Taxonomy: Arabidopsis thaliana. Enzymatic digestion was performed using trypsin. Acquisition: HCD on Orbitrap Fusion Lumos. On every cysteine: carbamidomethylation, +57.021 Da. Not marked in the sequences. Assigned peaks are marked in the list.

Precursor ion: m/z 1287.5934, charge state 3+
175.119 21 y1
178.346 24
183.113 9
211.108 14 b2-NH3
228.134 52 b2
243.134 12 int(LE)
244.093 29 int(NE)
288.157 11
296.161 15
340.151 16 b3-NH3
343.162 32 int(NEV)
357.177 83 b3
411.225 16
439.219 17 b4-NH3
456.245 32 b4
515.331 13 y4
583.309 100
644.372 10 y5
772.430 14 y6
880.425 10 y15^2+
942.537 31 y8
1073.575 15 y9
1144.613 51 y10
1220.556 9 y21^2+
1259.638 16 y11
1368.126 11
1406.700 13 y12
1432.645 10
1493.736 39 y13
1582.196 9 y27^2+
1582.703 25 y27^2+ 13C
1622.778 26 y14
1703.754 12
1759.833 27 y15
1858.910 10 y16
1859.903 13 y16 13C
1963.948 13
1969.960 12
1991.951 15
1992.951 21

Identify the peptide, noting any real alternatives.
LNEVLEGQDEFFTSYDDVHESFDAMGLQENLLR (98%)

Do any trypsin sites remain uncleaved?
Count: 0.